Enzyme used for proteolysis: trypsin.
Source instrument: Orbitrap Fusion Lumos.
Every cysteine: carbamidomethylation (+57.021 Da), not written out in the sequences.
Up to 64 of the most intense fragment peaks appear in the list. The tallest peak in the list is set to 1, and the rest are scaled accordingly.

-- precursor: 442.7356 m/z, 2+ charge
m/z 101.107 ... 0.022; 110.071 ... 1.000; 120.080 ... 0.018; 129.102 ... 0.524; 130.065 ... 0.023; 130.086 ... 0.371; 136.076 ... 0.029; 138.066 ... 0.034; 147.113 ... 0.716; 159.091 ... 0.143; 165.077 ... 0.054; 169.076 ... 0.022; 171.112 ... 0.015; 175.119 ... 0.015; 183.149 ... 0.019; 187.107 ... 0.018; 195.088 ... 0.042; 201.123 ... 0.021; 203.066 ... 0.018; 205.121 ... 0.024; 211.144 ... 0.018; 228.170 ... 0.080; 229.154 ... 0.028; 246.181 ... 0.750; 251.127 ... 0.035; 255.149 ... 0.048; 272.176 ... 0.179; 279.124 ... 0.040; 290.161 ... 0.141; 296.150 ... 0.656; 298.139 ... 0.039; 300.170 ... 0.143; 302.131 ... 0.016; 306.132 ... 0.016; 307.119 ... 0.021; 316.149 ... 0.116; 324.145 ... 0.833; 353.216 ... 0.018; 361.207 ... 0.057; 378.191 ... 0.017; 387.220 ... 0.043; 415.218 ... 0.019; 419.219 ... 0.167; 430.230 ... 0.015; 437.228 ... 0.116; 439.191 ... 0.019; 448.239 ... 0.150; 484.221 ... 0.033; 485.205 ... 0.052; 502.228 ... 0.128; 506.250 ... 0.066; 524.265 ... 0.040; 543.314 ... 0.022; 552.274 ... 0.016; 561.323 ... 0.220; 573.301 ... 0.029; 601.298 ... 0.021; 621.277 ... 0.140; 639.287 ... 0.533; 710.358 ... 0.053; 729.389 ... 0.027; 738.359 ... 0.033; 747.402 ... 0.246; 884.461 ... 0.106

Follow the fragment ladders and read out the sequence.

With a charge of 2+, the precursor at m/z 442.7356 amounts to 883.457 Da as a neutral molecule.

y ions, from the C-terminus, starting at water plus a proton (19.018):
y1 147.113: +128.095 = K
y2 246.181: +99.068 = V
y3 361.207: +115.026 = D
y4 448.239: +87.032 = S
y5 561.323: +113.084 = L/I
y6 747.402: +186.079 = W
Spacing between the final y ion and MH+: 137.06 = H

b ions read from the N-terminal end; the starting point is a proton (1.007):
b2 324.145: +323.138 = a mass that would fit H + W
b3 437.228: +113.083 = L/I
b4 524.265: +87.037 = S
b5 639.287: +115.022 = D
b6 738.359: +99.072 = V
Difference between MH+ less water and the last b ion: 128.09 = K

Matched peptide: HWLSDVK. Calculated mass: 883.455 Da. Caveat: nothing in these steps tells L from I.

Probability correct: 0.99
Marked peaks:
* 147.113 = y(1)
* 246.181 = y(2)
* 361.207 = y(3)
* 448.239 = y(4)
* 561.323 = y(5)
* 747.402 = y(6)
* 324.145 = b(2)
* 437.228 = b(3)
* 524.265 = b(4)
* 639.287 = b(5)
* 738.359 = b(6)
* 129.102 = y(1)-H2O
* 130.086 = y(1)-NH3
* 228.170 = y(2)-H2O
* 229.154 = y(2)-NH3
* 430.230 = y(4)-H2O
* 543.314 = y(5)-H2O
* 729.389 = y(6)-H2O
* 306.132 = b(2)-H2O
* 419.219 = b(3)-H2O
* 506.250 = b(4)-H2O
* 621.277 = b(5)-H2O
* 296.150 = a(2)
* 710.358 = a(6)
* 884.461 = precursor
* 201.123 = internal LS
* 203.066 = internal SD
* 272.176 = internal WL-CO
* 298.139 = internal LSD-H2O
* 300.170 = internal WL
* 316.149 = internal LSD
* 415.218 = internal LSDV
* 502.228 = internal WLSD
* 101.107 = immonium K
* 110.071 = immonium H
* 159.091 = immonium W